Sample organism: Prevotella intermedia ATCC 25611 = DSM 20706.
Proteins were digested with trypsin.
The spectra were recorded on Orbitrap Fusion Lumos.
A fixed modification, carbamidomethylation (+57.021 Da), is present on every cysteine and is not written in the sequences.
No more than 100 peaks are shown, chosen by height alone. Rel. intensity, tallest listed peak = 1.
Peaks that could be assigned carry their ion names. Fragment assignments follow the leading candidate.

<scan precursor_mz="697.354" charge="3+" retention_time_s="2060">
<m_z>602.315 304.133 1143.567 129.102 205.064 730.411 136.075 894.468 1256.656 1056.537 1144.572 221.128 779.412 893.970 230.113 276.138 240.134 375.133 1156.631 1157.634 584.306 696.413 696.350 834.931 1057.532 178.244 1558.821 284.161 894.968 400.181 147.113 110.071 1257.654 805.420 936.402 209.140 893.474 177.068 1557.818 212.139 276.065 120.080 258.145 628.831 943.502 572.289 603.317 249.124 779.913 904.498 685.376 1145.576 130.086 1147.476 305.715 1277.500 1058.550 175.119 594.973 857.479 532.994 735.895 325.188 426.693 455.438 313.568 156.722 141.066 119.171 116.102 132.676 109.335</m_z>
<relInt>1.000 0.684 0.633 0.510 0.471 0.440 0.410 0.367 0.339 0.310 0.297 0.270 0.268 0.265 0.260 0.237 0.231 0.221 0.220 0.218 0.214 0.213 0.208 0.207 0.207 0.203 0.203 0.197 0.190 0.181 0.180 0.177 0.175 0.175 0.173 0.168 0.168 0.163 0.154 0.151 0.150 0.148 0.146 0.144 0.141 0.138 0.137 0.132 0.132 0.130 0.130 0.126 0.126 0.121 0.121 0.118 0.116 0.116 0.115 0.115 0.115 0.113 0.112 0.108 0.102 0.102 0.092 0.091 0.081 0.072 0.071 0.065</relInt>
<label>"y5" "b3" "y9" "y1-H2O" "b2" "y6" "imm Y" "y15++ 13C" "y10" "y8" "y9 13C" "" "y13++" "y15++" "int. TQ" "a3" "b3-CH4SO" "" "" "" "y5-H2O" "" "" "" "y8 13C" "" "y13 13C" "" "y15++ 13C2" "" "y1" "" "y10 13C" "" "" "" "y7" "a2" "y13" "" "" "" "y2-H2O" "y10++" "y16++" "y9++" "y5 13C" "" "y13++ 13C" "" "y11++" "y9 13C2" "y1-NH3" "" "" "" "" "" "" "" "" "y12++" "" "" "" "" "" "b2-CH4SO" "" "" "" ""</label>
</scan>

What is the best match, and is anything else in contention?
  M[+15.9949]GVTQSTILSYYKPTQEK, probability 0.99

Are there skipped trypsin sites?
No, none.

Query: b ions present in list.
b2 and b3.

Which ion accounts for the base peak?
m/z 602.315, ion y5, the last 5 residues (PTQEK), charge 1+.

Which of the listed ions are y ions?
y1, y5, y6, y7, y8, y9, y10, y11, y12, y13, y15 and y16.